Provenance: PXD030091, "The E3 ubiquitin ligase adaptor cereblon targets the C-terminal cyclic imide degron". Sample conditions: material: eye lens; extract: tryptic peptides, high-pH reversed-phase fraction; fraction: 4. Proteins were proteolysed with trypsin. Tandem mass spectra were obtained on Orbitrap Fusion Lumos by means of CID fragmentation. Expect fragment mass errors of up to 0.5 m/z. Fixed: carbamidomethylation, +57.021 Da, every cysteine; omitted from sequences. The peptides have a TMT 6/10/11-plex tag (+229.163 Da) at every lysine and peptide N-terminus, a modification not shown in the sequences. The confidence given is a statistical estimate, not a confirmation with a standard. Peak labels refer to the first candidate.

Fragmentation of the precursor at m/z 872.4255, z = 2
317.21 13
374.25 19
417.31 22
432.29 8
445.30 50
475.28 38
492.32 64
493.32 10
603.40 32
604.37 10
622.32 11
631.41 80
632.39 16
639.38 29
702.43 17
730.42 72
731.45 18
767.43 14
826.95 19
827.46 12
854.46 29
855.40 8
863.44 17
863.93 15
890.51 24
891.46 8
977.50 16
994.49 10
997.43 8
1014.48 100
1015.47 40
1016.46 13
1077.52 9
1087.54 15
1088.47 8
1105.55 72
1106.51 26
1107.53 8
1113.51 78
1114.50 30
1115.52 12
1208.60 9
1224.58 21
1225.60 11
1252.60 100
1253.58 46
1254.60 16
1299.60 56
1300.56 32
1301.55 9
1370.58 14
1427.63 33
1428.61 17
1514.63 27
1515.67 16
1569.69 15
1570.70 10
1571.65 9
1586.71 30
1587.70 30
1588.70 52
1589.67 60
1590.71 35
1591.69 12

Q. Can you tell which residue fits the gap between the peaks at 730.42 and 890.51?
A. The gap amounts to 160.09; the matching residue is cysteine (C) with carbamidomethylation at residue mass 160.03.

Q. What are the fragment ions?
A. 317.21 [b1], 374.25 [b2], 417.31 [a3], 445.30 [b3], 475.28 [y4-NH3], 492.32 [y4], 493.32 [y4 M+1], 603.40 [a4], 622.32 [y5-NH3], 631.41 [b4], 632.39 [b4 M+1], 639.38 [y5], 702.43 [a5], 730.42 [b5], 731.45 [b5 M+1], 767.43 [y6], 854.46 [y7], 855.40 [y7 M+1], 863.44 [precursor-H2O²⁺], 890.51 [b6], 891.46 [b6 M+1], 977.50 [b7], 997.43 [y8-NH3], 1014.48 [y8], 1015.47 [y8 M+1], 1077.52 [a8], 1087.54 [b8-H2O], 1105.55 [b8], 1106.51 [b8 M+1], 1113.51 [y9], 1114.50 [y9 M+1], 1224.58 [a9], 1252.60 [b9], 1253.58 [b9 M+1], 1299.60 [y10], 1300.56 [y10 M+1], 1370.58 [y11], 1427.63 [y12], 1428.61 [y12 M+1], 1569.69 [b12], 1570.70 [b12 M+1]

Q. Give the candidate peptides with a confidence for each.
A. {"SGAWVCSQFPGYR": "secure"}

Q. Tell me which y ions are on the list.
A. y4, y5, y6, y7, y8, y9, y10, y11 and y12.

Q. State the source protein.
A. Beta-crystallin A4 (CRYBA4, P53673, Homo sapiens), residues 146 to 158 (not unique: other genes encoding it, 1).

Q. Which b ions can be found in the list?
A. b1, b2, b3, b4, b5, b6, b7, b8, b9 and b12.

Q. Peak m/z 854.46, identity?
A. The ion at m/z 854.46 is y7, corresponding to the last 7 residues (SQFPGYR), charge 1+.